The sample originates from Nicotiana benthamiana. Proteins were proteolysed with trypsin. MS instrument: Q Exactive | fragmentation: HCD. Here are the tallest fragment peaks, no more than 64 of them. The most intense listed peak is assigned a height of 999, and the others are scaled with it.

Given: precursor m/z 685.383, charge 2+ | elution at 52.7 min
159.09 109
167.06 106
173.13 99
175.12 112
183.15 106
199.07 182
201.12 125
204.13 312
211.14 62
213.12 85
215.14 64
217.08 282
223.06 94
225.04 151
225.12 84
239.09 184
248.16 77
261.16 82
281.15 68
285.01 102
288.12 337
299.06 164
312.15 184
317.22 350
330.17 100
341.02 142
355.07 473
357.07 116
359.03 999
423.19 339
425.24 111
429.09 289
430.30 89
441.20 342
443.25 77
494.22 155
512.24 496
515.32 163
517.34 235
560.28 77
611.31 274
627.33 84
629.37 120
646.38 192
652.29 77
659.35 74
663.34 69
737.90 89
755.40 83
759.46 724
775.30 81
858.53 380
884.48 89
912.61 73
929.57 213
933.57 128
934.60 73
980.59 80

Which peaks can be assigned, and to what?
204.13 y2, 317.22 y3, 430.30 y4, 517.34 y5, 646.38 y6, 759.46 y7, 858.53 y8, 929.57 y9, 225.12 b2, 312.15 b3, 441.20 b4, 512.24 b5, 611.31 b6, 423.19 b4-H2O, 494.22 b5-H2O, 173.13 internal LS-CO, 199.07 internal SE-H2O, 201.12 internal LS, 217.08 internal SE, 288.12 internal SEA, 330.17 internal LSE, 443.25 internal LESI

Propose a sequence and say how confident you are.
  (pyro)-QLSEAVLESIIGK (0.99)